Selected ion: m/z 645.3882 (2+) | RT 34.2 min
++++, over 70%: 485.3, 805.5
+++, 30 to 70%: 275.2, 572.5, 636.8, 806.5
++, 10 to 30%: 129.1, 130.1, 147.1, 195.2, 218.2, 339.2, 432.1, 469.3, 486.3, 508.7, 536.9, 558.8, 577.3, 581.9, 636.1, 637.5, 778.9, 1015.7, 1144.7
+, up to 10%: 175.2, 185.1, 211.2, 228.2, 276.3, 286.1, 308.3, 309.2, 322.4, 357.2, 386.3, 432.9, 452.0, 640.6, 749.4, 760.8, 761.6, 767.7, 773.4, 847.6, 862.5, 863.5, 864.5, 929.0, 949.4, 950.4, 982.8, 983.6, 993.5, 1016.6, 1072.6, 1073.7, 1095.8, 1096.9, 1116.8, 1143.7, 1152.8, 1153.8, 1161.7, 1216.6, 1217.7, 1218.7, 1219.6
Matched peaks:
y1 +K: 147.1
y2 +A: 218.2
y3 +G: 275.2
y5 +PI: 485.3
y7²⁺ +LD: 357.2
y10 +LLR: 1095.8
y11 +G: 1152.8
b2 +HG: 195.2
b3 +L: 308.3
b5 +LR: 577.3
b7 +LD: 805.5
b9 +PI: 1015.7
b10 +G: 1072.6
b10²⁺: 536.9
b11 +A: 1143.7
b11²⁺: 572.5
y1-H2O: 129.1
p-H2O²⁺: 636.8
y5 13C: 486.3
b7 13C: 806.5
b9 13C: 1016.6
b10 13C: 1073.7
Peptide matches:
- HGLLRLDPIGAK, 0.99
Theoretical neutral mass: 1288.7616 Da | Mass error: +0.2 ppm | Share of listed intensity explained: 61%

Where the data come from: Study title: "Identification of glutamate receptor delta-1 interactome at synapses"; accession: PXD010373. In terms of species, the sample is from Mus musculus. Sample conditions: strain: Swiss; material: brain synaptic membrane fraction; time: postnatal day 15; extract: immunoprecipitation, on-bead tryptic digest. The proteins underwent trypsin digestion. Mass spectrometer: Orbitrap Fusion Lumos. Fragmentation method: HCD. Fragment masses are of low resolution, good to about 0.5 m/z.